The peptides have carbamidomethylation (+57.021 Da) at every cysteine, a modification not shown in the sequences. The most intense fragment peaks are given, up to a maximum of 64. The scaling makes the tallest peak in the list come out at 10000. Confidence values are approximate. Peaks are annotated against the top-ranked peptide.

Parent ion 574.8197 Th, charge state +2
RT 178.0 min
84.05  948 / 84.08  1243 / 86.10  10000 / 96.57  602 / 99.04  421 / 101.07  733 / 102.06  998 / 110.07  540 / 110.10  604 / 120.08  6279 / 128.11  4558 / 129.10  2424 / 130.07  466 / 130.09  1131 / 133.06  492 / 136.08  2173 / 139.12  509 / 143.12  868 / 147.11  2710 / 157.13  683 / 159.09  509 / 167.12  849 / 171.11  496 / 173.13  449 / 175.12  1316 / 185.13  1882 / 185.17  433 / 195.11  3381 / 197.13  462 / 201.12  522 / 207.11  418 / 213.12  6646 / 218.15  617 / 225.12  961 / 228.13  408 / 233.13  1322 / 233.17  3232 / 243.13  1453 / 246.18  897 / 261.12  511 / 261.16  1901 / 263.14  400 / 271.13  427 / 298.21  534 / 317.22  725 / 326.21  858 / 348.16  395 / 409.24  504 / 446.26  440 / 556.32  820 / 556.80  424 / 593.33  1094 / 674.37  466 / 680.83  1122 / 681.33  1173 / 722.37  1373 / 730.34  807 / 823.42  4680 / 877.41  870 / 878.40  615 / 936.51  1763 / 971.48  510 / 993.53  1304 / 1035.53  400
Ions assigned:
mz,ion
84.05,immonium E-H2O
84.08,immonium K-NH3
86.10,immonium L/I
102.06,immonium E
120.08,immonium F
128.11,a1
129.10,y1-H2O
130.09,y1-NH3
143.12,internal GL-CO
147.11,y1
171.11,internal GL
185.13,a2
195.11,b2-H2O
213.12,b2
246.18,y2
298.21,a3
317.22,y3
326.21,b3
348.16,internal FEA
409.24,b4-H2O
446.26,y4
593.33,y5
722.37,y6
823.42,y7
936.51,y8
993.53,y9
ID: (ac)-LGLTEFEAVK
Est. probability: 0.85
Chemical formula: C53H85N11O17
Intensity explained: 66%
Bond coverage: 9 of 9
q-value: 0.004
Taxon: Caenorhabditis elegans
Measured neutral mass: 1147.625 Da
Residues the ladder does not order: none

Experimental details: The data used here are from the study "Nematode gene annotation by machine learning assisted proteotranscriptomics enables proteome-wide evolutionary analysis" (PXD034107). Biological source: Caenorhabditis elegans. Proteotranscriptomics study combining RNA sequencing with mass spectrometry proteomics and machine learning quality control to improve gene annotations across many nematode species. Protein extracts from each species were separated by SDS-PAGE and each lane was cut into eight gel slices, which were measured separately. Conditions of this sample: fraction: gel slice 7. Proteolysis was carried out with trypsin. Which instrument and fragmentation? Q Exactive and HCD.